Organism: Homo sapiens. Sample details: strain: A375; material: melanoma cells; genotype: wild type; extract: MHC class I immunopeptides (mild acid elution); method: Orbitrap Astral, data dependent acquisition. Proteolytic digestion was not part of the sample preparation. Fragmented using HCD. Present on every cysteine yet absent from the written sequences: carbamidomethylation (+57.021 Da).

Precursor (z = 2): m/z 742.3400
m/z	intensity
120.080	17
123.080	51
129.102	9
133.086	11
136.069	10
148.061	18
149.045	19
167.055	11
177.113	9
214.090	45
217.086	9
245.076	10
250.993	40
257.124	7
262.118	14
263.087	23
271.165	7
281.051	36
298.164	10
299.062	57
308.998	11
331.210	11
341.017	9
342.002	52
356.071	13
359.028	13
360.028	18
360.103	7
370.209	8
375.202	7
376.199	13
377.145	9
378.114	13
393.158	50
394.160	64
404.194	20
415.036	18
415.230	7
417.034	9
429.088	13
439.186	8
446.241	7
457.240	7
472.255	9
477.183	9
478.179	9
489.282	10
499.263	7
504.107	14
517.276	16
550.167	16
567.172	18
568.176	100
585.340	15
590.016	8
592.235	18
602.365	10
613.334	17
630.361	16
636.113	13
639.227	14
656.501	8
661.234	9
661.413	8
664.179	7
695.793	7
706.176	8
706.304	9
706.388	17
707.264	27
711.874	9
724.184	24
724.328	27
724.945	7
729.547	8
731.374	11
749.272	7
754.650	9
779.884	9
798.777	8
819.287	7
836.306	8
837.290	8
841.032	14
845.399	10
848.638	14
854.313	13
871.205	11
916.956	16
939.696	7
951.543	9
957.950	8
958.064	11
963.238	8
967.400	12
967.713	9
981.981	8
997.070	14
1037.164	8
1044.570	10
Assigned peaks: y1 +E 148.061, y2 +D 263.087, y3 +D 378.114, y5 +NF 639.227, y7 +SQ 854.313, y8 +L 967.400, b3 +AAN 257.124, b4 +F 404.194, b5 +L 517.276, b6 +L 630.361, y2-H2O 245.076, y3-H2O 360.103, y6-H2O 749.272, y7-H2O 836.306, y7-NH3 837.290, b5-H2O 499.263, b6-NH3 613.334, a4 376.199, a5 489.282, a6 602.365, immonium F 120.080
Candidate sequences: {"AANFLLSQNFDDE": "almost certain"}
Calculated mass: 1482.6627 Da; Matched intensity: 17%; Bonds covered: 8 of 12; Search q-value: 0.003; Source protein: UV excision repair protein RAD23 homolog A (RAD23A, P54725); Location: 351-363; Organism: Homo sapiens; Measured neutral mass: 1482.665 Da; Order taken from the database: A1-N3, S7-Q8, N9-F10